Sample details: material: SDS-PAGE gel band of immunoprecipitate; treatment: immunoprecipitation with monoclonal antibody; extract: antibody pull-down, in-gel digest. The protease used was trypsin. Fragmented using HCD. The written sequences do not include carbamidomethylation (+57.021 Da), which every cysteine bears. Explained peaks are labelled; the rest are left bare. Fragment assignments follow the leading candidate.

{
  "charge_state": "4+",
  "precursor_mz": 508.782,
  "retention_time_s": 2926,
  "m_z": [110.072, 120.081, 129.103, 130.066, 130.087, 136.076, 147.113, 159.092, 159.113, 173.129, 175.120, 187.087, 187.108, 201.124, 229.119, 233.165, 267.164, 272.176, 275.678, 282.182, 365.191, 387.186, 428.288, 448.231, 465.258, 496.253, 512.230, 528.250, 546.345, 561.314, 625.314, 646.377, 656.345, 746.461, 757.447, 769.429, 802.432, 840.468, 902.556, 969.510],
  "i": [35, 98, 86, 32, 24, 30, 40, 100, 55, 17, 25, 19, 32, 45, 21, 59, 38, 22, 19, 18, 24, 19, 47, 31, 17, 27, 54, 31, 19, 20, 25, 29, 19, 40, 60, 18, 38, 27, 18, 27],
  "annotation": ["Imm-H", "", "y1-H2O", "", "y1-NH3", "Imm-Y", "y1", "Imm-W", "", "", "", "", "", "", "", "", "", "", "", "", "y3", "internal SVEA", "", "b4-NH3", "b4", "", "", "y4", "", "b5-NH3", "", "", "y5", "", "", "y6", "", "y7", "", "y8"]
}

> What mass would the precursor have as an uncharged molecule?
From (m/z − 1.00728) × 4 we get 2031.099 Da.

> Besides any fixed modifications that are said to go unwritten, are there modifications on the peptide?
None.

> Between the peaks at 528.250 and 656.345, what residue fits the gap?
The peaks are 128.095 apart, matching lysine (K) with residue mass 128.095.

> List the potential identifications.
KAHQLWLSVEALKYSMK (0.99)

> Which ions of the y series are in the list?
y1, y3, y4, y5, y6, y7 and y8.

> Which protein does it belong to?
MICOS complex subunit MIC60 (IMMT, Q16891, Homo sapiens), residues 565 to 581.

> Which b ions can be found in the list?
b4.

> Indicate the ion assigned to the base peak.
You are looking at Imm-W at m/z 159.092, which corresponds to the immonium ion of tryptophan.